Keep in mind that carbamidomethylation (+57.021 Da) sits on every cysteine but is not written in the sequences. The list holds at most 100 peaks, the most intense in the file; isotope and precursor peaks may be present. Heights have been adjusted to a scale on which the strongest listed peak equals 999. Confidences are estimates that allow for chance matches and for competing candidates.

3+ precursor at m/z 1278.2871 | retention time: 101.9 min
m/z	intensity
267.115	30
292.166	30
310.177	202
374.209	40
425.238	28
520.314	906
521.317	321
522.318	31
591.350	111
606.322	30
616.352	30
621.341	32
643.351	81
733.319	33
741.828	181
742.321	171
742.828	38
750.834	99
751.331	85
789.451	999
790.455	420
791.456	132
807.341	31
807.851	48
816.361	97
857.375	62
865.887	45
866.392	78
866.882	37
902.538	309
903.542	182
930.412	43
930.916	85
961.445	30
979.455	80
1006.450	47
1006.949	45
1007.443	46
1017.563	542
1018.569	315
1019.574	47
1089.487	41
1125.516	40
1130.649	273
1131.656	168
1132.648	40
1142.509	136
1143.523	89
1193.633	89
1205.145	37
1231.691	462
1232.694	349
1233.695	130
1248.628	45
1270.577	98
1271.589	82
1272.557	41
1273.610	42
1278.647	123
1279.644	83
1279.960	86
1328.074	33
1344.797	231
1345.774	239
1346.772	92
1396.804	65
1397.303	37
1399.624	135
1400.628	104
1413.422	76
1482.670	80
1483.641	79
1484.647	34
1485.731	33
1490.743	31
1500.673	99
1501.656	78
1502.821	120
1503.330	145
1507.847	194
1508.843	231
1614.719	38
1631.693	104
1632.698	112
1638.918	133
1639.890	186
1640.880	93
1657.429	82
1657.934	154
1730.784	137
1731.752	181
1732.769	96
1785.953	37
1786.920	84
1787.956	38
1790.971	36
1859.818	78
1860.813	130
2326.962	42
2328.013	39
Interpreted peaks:
y2	310.18
y4	520.31
y5	591.35
y7	789.45
y8	902.54
y9	1017.56
y10	1130.65
y11	1231.69
y11(2+)	616.35
y12	1344.80
y13	1507.85
y15	1785.95
b5	621.34
b8	979.46
b9	1142.51
b10	1270.58
b11	1399.62
b12	1500.67
b12(2+)	750.83
b13	1631.69
b13(2+)	816.36
b14	1730.78
b14(2+)	865.89
b15	1859.82
b15(2+)	930.41
y2-H2O	292.17
y22-NH3(2+)	1273.61
b8-H2O	961.45
b12-H2O	1482.67
b12-NH3	1483.64
b12-H2O(2+)	741.83
b13-H2O(2+)	807.34
b13-NH3(2+)	807.85
b14-NH3(2+)	857.38
b18-NH3(2+)	1089.49
int(PLY)	374.21
int(PTAPLY)	643.35
y4 M+1	521.32
y4 M+2	522.32
b12(2+) M+1	751.33
y7 M+1	790.46
y7 M+2	791.46
b14(2+) M+1	866.39
y8 M+1	903.54
b15(2+) M+1	930.92
y9 M+1	1018.57
y9 M+2	1019.57
y10 M+1	1131.66
y11 M+1	1232.69
y11 M+2	1233.70
b10 M+1	1271.59
b11 M+1	1400.63
b12-NH3 M+1	1484.65
y13 M+1	1508.84
b13 M+1	1632.70
b15 M+1	1860.81
Possible identities:
* EQLLHNDEYQETMVESTFMYLTLDLPTAPLYK - 99%
Elemental formula: C173H262N38O56S2 | Precursor mass error: +3.4 ppm | Intensity explained: 74% | Bonds covered: 20 of 31 | Protein match: Ubiquitin carboxyl-terminal hydrolase 39 (USP39, Q53GS9) | Taxon: Homo sapiens | Neutral mass: 3831.839 Da | Order taken from the database: E1-H5, N6-E8, S16-T17, F18-M19, P26-T27, P29-L30, Y31-K32

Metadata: The sample was sourced from Homo sapiens. Sample details: strain: U2OS; treatment: hydroxyurea; time: 2 h; extract: His10-SUMO-2 conjugate purification (denaturing). Enzyme used for proteolysis: trypsin. The spectra were recorded with HCD fragmentation.